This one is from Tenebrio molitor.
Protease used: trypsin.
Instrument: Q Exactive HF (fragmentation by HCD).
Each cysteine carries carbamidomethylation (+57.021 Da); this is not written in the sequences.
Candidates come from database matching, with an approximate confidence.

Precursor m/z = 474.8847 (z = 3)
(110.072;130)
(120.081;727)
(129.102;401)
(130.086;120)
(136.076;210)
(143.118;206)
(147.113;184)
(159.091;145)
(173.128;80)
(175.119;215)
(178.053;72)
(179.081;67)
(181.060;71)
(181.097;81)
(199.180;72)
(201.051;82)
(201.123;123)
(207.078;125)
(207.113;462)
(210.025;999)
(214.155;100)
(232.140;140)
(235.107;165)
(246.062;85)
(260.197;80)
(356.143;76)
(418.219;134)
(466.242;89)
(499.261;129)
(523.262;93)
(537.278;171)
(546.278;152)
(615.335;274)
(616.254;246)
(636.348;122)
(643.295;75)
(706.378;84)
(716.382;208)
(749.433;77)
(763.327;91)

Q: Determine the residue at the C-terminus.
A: R (arginine).

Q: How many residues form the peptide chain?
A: 13 amino acid residues.

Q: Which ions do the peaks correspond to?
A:
| m/z | ion |
|---|---|
| 120.081 | imm. F |
| 159.091 | imm. W |
| 175.119 | y1 |
| 232.140 | y2 |
| 418.219 | y3 |
| 546.278 | y5 |
| 616.254 | b6 |
| 643.295 | y6-NH3 |
| 763.327 | b7 |

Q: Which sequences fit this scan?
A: KGEDADFNAGWGR
How sure: almost certain